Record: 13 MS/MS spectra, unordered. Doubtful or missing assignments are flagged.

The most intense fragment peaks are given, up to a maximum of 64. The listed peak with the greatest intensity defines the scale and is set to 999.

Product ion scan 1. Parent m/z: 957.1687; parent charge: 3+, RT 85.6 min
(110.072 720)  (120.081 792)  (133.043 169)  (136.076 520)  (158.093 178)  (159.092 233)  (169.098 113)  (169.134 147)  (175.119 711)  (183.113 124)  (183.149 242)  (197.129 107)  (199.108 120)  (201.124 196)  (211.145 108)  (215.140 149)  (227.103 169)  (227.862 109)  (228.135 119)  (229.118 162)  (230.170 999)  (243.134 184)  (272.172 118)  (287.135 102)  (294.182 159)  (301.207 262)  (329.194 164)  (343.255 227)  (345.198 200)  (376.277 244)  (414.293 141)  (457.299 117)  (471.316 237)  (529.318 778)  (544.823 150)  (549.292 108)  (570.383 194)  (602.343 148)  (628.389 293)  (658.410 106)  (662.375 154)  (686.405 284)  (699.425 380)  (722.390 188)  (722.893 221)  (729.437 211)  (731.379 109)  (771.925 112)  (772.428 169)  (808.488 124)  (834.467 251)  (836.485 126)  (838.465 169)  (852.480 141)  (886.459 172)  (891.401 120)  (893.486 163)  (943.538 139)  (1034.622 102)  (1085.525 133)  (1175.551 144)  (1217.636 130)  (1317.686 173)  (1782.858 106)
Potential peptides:
1. (tmt)-DVEGK(tmt)TPEEVIEYNAVFWER isolated at M+1	toss-up, 60%
2. anything else	toss-up, 40%
Annotated peaks:
120.081: imm F
136.076: imm Y
158.093: y1-NH3
159.092: imm W
175.119: y1
230.170: intact tag
287.135: y2-NH3
345.198: b1
544.823: b6(2+)
722.390: b9(2+)
722.893: b9(2+) M+1
771.925: b10(2+)
772.428: b10(2+) M+1

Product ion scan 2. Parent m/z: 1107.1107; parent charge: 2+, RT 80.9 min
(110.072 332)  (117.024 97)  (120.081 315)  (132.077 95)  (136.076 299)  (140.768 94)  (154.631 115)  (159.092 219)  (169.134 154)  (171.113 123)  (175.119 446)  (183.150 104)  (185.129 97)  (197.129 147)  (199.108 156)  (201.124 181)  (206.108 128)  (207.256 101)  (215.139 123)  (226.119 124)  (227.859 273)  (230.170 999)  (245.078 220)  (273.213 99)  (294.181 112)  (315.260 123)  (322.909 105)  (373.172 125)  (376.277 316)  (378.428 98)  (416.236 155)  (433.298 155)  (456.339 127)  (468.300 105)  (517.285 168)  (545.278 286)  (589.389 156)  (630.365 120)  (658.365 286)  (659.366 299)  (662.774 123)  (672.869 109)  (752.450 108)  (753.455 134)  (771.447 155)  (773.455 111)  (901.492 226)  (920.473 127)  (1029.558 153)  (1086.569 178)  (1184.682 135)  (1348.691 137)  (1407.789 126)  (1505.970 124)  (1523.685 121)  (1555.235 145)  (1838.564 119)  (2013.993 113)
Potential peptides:
1. (tmt)-GEELLEQGFGGIYGVGK(tmt) isolated at M+2	near certain, 99%
Formula: C95[13C]8H161N21[15N]2O30
Annotated peaks:
120.081: imm F
136.076: imm Y
230.170: intact tag
376.277: y1
416.236: b2
433.298: y2
517.285: a3
545.278: b3
589.389: y4
630.365: a4
658.365: b4
659.366: b4 M+1
752.450: y5
753.455: y5 M+1
771.447: b5

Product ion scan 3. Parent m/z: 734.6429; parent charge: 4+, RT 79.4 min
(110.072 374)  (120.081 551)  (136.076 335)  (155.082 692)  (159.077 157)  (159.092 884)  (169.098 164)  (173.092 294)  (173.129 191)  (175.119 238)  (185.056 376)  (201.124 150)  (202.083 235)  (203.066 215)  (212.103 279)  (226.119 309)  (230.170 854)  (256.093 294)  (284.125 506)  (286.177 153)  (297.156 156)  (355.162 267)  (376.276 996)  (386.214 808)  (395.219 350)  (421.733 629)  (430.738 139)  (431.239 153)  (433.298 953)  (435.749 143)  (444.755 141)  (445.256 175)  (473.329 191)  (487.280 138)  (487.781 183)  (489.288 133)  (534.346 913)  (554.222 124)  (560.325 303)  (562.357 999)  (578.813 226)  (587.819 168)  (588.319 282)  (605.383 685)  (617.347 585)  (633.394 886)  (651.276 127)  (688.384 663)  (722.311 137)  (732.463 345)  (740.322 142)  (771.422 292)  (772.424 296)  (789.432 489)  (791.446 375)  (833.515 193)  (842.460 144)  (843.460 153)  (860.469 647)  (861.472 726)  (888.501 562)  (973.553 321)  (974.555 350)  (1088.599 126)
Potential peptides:
1. (tmt)-ATSAGATALNSAATALLSDEPGEATGK(tmt) isolated at M+2	near certain, 98%
Formula: C118[13C]8H211N31[15N]2O46
Annotated peaks:
230.170: intact tag
284.125: internal EPG
286.177: internal TAL
355.162: internal PGEA
376.276: y1
433.298: y2
435.749: y7-H2O(2+)
444.755: y7(2+)
445.256: y7(2+) M+1
489.288: b3
534.346: y3
560.325: b4
605.383: y4
617.347: b5
688.384: b6
771.422: b7-H2O
772.424: b7-H2O M+1
789.432: b7
791.446: y6
842.460: b8-H2O
843.460: b8-H2O M+1
860.469: b8
861.472: b8 M+1
888.501: y7
973.553: b9
974.555: b9 M+1

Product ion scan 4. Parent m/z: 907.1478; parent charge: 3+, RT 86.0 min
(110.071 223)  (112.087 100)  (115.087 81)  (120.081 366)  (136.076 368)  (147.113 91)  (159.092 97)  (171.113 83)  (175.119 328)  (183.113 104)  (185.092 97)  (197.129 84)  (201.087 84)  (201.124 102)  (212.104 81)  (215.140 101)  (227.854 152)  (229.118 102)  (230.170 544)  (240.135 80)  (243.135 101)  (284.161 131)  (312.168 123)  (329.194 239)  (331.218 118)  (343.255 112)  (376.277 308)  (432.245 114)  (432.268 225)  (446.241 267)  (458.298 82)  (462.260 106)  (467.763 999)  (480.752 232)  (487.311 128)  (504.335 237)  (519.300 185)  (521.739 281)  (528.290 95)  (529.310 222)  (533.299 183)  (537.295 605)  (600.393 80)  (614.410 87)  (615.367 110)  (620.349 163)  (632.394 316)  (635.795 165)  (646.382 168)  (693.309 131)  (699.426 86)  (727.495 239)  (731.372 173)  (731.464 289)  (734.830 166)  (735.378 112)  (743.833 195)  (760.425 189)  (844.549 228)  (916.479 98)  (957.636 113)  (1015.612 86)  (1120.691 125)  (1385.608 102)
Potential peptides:
1. (tmt)-TTSTDRC(triox)LDDTLYLLVQQK(tmt)	very likely, 90%
Formula: C110[13C]8H197N27[15N]2O41S; Mass error: +2.4 ppm
Annotated peaks:
112.087: imm R-NH3
136.076: imm Y
230.170: intact tag
331.218: b1
376.277: y1
432.268: b2
446.241: b6(2+)
487.311: y2-NH3
504.335: y2
519.300: b3
521.739: b7(2+)
615.367: y3-NH3
620.349: b4
632.394: y3
635.795: b9(2+)
693.309: b10(2+)
731.464: y4
734.830: b11-H2O(2+)
735.378: b5
743.833: b11(2+)
844.549: y5
957.636: y6
1120.691: y7
1385.608: b10

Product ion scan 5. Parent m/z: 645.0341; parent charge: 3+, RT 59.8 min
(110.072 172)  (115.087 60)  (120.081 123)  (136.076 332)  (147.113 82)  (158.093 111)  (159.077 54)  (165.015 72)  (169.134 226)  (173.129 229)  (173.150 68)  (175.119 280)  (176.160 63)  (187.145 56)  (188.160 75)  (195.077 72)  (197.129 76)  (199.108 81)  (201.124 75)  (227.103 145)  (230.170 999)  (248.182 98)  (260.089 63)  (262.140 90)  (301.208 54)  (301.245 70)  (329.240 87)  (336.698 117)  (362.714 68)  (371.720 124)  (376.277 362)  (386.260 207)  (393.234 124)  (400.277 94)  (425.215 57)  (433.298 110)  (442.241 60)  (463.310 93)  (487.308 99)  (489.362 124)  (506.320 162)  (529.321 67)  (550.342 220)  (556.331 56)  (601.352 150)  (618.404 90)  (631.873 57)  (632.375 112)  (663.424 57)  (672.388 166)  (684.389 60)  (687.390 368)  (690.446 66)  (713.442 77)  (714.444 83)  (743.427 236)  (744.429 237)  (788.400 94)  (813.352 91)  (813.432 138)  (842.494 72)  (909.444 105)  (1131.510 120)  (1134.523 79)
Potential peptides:
1. (tmt)-ASVNAAVASGDAAEIK(tmt) isolated at M+1	near certain, 99%
Formula: C77[13C]8H144N20[15N]2O28
Annotated peaks:
230.170: intact tag
301.208: b1
376.277: y1
487.308: b3
489.362: y2
601.352: b4
618.404: y3
672.388: b5
743.427: b6
744.429: b6 M+1
842.494: b7

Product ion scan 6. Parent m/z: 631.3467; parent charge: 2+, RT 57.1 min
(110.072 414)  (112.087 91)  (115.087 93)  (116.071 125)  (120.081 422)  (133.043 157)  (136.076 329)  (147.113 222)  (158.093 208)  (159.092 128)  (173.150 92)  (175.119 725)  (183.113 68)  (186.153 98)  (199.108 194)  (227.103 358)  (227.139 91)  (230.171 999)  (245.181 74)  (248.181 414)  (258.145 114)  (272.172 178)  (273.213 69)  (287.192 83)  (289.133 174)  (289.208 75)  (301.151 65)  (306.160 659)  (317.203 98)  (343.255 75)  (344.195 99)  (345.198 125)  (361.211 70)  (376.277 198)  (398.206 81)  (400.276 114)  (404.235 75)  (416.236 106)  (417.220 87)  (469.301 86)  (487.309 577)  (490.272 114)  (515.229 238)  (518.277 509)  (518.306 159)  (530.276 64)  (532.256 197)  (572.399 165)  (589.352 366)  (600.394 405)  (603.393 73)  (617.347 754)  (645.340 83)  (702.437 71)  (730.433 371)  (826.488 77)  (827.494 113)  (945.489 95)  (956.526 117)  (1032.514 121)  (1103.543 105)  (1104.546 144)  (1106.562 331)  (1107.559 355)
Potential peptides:
1. (tmt)-SSNVIPEMR	very likely, 90%
Formula: C50[13C]4H93N14[15N]O17S; Mass error: +7.1 ppm
Annotated peaks:
112.087: imm R-NH3
158.093: y1-NH3
175.119: y1
230.171: intact tag
289.133: y2-NH3
289.208: a1
301.151: internal SNV
306.160: y2
317.203: b1
404.235: b2
515.229: y4-NH3
518.277: b3
532.256: y4
589.352: a4
617.347: b4
645.340: y5
702.437: a5
730.433: b5
945.489: y8
956.526: b7

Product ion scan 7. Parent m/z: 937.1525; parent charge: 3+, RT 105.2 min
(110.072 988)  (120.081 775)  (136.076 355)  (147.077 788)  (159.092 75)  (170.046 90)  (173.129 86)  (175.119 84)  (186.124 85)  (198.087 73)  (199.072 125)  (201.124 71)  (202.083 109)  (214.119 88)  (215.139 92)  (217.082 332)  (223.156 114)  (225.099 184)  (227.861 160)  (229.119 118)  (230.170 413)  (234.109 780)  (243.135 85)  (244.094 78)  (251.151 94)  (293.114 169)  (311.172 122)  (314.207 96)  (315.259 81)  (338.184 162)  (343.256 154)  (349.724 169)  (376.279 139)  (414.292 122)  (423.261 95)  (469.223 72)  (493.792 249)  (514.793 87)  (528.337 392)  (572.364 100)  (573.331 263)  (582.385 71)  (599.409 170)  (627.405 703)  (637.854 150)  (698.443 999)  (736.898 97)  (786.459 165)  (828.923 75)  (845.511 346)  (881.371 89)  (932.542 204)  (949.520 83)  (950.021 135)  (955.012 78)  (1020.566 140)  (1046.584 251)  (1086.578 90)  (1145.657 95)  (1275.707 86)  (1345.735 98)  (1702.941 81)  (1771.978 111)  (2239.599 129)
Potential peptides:
1. (tmt)-LANVAFSNVEASGVLSHIMYELSQ isolated at M+1	near certain, 99%
Formula: C122[13C]4H199N30[15N]O39S
Annotated peaks:
110.072: imm H
120.081: imm F
136.076: imm Y
147.077: y1
173.129: internal LS-CO
186.124: internal NV-CO
201.124: internal LS
202.083: internal SN
214.119: internal NV
215.139: internal EL-CO
217.082: y2-NH3
223.156: internal HI-CO
225.099: internal SH
229.119: internal VE
230.170: intact tag
234.109: y2
243.135: internal EL
251.151: internal HI
293.114: internal YE
315.259: a1
338.184: internal LSH
343.256: b1
414.292: b2
469.223: internal SHIM
528.337: b3
599.409: a4
627.405: b4
698.443: b5
845.511: b6
932.542: b7
955.012: b17-NH3(2+)
1046.584: b8
1145.657: b9
1345.735: b11

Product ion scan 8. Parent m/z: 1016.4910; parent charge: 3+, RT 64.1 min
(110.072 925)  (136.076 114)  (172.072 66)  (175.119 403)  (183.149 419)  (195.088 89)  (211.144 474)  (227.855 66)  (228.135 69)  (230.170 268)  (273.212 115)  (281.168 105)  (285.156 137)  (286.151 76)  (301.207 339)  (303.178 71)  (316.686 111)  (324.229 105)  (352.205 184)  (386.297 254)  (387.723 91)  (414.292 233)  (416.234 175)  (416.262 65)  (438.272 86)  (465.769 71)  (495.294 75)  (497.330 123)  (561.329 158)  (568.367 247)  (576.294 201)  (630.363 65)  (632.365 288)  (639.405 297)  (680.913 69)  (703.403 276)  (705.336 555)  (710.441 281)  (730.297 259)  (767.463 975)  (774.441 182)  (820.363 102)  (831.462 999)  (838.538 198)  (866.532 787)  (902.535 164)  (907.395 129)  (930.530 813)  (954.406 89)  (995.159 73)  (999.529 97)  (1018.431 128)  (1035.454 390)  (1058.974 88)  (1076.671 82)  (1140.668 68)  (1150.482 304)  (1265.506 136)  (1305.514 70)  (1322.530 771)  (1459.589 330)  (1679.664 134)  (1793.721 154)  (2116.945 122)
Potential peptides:
1. (tmt)-AIM(ox)AAAGVPIINGYHGDDQSDEC(cam)LQR isolated at M+1	near certain, 99%
Formula: C125[13C]4H205N36[15N]O44S2
Annotated peaks:
110.072: imm H
136.076: imm Y
172.072: internal NG
175.119: y1
183.149: internal PI-CO
195.088: internal HG
211.144: internal PI
228.135: internal IN
230.170: intact tag
273.212: a1
285.156: internal ING
286.151: y2-NH3
301.207: b1
303.178: y2
324.229: internal PII
386.297: a2
414.292: b2
416.262: y3
438.272: internal PIIN
495.294: internal PIING
497.330: b3-CH4SO
561.329: b3
568.367: b4-CH4SO
576.294: y4
632.365: b4
639.405: b5-CH4SO
703.403: b5
705.336: y5
710.441: b6-CH4SO
730.297: y12(2+)
767.463: b7-CH4SO
774.441: b6
820.363: y6
831.462: b7
866.532: b8-CH4SO
902.535: a8
907.395: y7
930.530: b8
1018.431: y8-NH3
1035.454: y8
1058.974: y18(2+)
1076.671: b10-CH4SO
1140.668: b10
1150.482: y9
1265.506: y10
1305.514: y11-NH3
1322.530: y11
1459.589: y12
1679.664: y14
1793.721: y15
2116.945: y18

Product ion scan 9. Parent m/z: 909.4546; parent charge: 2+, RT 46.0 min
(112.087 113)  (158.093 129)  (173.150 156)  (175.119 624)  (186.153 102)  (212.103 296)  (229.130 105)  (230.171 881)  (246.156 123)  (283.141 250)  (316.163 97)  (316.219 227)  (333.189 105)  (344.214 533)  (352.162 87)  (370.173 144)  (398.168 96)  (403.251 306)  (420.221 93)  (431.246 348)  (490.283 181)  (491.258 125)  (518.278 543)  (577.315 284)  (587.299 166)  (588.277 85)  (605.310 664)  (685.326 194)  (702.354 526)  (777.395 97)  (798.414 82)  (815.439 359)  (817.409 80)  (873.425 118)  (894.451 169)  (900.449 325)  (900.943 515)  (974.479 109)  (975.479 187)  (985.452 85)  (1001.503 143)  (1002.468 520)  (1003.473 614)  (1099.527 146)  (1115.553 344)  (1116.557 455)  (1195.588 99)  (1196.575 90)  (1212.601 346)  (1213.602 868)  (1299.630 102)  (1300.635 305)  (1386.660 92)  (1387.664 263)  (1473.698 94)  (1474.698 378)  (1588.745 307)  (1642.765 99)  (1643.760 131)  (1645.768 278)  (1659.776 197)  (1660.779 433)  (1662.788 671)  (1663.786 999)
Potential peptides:
1. (tmt)-NSSSPNGELPNASSAR isolated at M+1	near certain, 99%
Formula: C70[13C]4H122N23[15N]O29
Annotated peaks:
112.087: imm R-NH3
158.093: y1-NH3
175.119: y1
212.103: internal PN
229.130: y2-NH3
230.171: intact tag
246.156: y2
283.141: internal PNA
316.163: y3-NH3
316.219: a1
333.189: y3
344.214: b1
370.173: internal PNAS
398.168: internal PNGE
403.251: a2
420.221: y4
431.246: b2
490.283: a3
491.258: y5
518.278: b3
577.315: a4
587.299: b4-H2O
605.310: b4
798.414: y8-NH3
815.439: y8
873.425: b7
900.449: parent-NH3(2+)
900.943: parent-NH3(2+) M+1
974.479: a8
975.479: a8 M+1
985.452: b8-NH3
1001.503: y10
1002.468: b8
1003.473: b8 M+1
1115.553: b9
1116.557: b9 M+1
1195.588: b10-NH3
1212.601: b10
1213.602: b10 M+1
1299.630: y13
1300.635: y13 M+1
1386.660: y14
1387.664: y14 M+1
1473.698: y15
1474.698: y15 M+1

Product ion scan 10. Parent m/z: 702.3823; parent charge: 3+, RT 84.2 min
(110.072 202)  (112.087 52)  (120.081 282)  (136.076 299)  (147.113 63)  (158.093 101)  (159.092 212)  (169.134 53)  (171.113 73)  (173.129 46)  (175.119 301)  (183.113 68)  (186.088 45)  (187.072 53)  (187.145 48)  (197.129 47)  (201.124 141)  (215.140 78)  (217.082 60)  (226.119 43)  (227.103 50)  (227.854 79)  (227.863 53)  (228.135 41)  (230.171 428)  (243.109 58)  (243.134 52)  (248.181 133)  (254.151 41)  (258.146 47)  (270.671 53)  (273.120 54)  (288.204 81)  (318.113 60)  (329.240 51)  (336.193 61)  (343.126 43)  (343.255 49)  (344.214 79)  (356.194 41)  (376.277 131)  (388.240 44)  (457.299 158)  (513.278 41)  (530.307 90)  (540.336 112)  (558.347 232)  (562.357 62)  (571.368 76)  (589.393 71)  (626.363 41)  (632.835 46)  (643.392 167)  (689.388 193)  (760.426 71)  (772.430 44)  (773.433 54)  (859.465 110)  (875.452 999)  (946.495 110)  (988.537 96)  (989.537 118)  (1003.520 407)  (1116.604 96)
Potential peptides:
1. (tmt)-NLTMADILGSSEINQLR isolated at M+1	near certain, 99%
Formula: C86[13C]4H155N24[15N]O30S
Annotated peaks:
112.087: imm R-NH3
158.093: y1-NH3
171.113: internal LG
175.119: y1
187.072: internal AD
187.145: internal LT-CO
197.129: internal LT-H2O
215.140: internal LT
217.082: internal SE
228.135: internal IN
230.171: intact tag
243.109: internal NQ
243.134: internal EI
258.146: internal LGS
288.204: y2
318.113: internal MAD
344.214: b1
356.194: internal INQ
457.299: b2
513.278: y4-NH3
530.307: y4
540.336: b3-H2O
558.347: b3
626.363: y5-NH3
643.392: y5
689.388: b4
760.426: b5
772.430: y6
773.433: y6 M+1
859.465: y7
875.452: b6
946.495: y8
988.537: b7
989.537: b7 M+1
1003.520: y9
1116.604: y10

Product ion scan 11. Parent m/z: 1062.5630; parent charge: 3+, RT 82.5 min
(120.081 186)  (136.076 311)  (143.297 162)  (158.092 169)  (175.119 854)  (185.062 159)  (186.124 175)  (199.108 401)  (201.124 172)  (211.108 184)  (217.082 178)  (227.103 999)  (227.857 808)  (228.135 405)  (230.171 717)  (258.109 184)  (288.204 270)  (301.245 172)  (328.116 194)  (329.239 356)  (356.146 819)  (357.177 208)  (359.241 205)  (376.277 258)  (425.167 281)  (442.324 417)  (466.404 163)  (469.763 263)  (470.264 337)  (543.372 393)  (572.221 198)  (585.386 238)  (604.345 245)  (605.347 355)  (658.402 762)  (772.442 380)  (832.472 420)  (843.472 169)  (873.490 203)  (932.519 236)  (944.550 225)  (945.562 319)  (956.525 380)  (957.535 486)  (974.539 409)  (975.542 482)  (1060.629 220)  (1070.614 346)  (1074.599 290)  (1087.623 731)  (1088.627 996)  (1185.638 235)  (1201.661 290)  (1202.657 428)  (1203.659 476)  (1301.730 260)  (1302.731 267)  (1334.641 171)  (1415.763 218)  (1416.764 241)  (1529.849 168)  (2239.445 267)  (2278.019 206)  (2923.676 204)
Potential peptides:
1. (tmt)-VITN(deam)NTTLPEESELNVQELNLSSAALR	very likely, 95%
2. (tmt)-VITNN(deam)TTLPEESELNVQELNLSSAALR	long shot, 5%
Formula: C133[13C]4H230N35[15N]O50; Mass error: +0.2 ppm
Annotated peaks (top candidate):
158.092: y1-NH3
175.119: y1
230.171: intact tag
288.204: y2
301.245: a1
329.239: b1
356.146: internal PEE
357.177: internal ELN
359.241: y3
442.324: b2
470.264: internal VQEL
543.372: b3
572.221: internal PEESE
604.345: y6
658.402: b4
772.442: b5
873.490: b6
944.550: y9
956.525: b7-H2O
974.539: b7
975.542: b7 M+1
1087.623: b8
1201.661: y11
1202.657: y11 M+1
1203.659: y11 M+2

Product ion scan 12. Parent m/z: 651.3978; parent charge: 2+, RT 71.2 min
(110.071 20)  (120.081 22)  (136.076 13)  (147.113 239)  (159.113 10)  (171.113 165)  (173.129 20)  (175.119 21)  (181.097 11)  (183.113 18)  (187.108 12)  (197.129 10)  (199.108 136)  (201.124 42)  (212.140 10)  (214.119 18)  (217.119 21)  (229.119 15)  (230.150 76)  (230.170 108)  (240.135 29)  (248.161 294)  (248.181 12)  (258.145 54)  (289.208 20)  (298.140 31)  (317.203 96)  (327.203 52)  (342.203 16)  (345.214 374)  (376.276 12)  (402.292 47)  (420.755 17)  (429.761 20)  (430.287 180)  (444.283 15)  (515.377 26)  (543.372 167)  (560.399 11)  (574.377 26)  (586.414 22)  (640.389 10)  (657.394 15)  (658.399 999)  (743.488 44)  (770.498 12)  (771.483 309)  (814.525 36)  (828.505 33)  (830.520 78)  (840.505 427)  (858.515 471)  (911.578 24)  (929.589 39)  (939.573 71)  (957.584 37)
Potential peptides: none found

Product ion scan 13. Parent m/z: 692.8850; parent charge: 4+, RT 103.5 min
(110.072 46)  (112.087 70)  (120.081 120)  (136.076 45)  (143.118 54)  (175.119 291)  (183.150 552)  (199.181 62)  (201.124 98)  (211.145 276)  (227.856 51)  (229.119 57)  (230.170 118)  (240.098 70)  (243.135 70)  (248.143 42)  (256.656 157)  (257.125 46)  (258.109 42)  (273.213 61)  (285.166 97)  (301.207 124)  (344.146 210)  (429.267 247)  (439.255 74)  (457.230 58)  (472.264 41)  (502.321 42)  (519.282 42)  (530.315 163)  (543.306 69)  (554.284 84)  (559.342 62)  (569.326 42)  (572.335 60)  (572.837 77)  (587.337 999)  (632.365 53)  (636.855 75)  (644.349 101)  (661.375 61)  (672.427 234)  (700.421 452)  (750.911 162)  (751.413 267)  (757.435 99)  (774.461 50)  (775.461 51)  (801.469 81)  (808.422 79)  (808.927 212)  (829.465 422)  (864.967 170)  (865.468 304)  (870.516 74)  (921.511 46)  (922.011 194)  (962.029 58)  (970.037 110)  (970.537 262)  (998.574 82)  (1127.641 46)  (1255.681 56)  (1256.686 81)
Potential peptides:
1. (tmt)-AQTGLEPLLDDIEQQILTATGRR isolated at M+1	near certain, 99%
Formula: C116[13C]4H204N33[15N]O40
Annotated peaks:
112.087: imm R-NH3
175.119: y1
183.150: internal PL-CO
201.124: internal LD-CO
211.145: internal PL
229.119: internal LD
230.170: intact tag
240.098: internal EQ-H2O
243.135: internal LE
257.125: internal QQ
258.109: internal EQ
273.213: a1
301.207: b1
344.146: internal LDD
429.267: b2
439.255: internal PLLD
457.230: internal LLDD
472.264: y4-NH3
502.321: a3
530.315: b3
543.306: y5-NH3
554.284: internal PLLDD
559.342: a4
569.326: b4-H2O
572.335: y10(2+)
572.837: y10(2+) M+1
587.337: b4
636.855: y11(2+)
644.349: y6-NH3
661.375: y6
672.427: a5
700.421: b5
750.911: y13(2+)
751.413: y13(2+) M+1
757.435: y7-NH3
774.461: y7
775.461: y7 M+1
801.469: a6
808.422: y14(2+)
808.927: y14(2+) M+1
829.465: b6
864.967: y15(2+)
865.468: y15(2+) M+1
870.516: y8-NH3
921.511: y16(2+)
922.011: y16(2+) M+1
970.037: y17(2+)
970.537: y17(2+) M+1
998.574: y9-NH3
1255.681: y11-NH3
1256.686: y11-NH3 M+1

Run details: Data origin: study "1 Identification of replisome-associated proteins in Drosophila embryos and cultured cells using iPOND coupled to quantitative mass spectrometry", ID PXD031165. The sample was obtained from Drosophila melanogaster. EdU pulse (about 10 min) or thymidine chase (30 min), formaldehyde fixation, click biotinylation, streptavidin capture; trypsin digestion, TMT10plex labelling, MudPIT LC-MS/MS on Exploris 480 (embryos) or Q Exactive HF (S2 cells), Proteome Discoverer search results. The sample: extract: iPOND streptavidin pull-down of EdU-labelled nascent chromatin; multiplexed conditions: EdU pulse and thymidine chase replicates. Peptides were produced with trypsin as the protease. Precursors were fragmented using HCD.